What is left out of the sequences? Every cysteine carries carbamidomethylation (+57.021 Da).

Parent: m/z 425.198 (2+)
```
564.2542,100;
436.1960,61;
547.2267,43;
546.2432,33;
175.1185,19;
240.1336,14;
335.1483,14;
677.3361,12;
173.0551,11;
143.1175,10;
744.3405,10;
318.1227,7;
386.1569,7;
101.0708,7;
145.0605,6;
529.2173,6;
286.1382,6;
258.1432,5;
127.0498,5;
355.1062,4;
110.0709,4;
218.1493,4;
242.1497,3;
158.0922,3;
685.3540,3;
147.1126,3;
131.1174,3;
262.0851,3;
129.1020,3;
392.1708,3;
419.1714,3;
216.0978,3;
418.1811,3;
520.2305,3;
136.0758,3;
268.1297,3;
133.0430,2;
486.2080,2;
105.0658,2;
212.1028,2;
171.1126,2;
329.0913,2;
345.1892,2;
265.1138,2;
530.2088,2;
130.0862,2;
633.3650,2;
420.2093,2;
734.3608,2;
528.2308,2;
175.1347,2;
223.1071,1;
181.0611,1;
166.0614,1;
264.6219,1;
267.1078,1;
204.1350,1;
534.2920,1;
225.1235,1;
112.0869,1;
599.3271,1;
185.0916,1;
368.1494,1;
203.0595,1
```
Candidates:
#1 DGLQTCR - near certain
Modifications: only the fixed ones
Molecular formula: C32H56N12O13S
Calculated monoisotopic mass: 848.3811 Da
Explained intensity: 75%
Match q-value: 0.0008
Observed mass: 848.381 Da
Residues whose order the peaks leave open: none
Labelled peaks:
| m/z | ion |
|---|---|
| 564.2542 | y4+ |
| 436.1960 | y3+ |
| 547.2267 | y4-NH3+ |
| 546.2432 | y4-H2O+ |
| 175.1185 | y1+ |
| 335.1483 | y2+ |
| 677.3361 | y5+ |
| 173.0551 | b2+ |
| 143.1175 | int GL-CO |
| 318.1227 | y2-NH3+ |
| 101.0708 | imm. Q |
| 145.0605 | a2+ |
| 286.1382 | b3+ |
| 258.1432 | a3+ |
| 242.1497 | int LQ |
| 158.0922 | y1-NH3+ |
| 262.0851 | int TC |
| 419.1714 | y3-NH3+ |
| 418.1811 | y3-H2O+ |
| 268.1297 | b3-H2O+ |
| 133.0430 | imm. C(cam) |
| 171.1126 | int GL |
| 734.3608 | y6+ |
| 112.0869 | imm. R-NH3 |

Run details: The proteins had been digested by trypsin. Run on Orbitrap Fusion Lumos.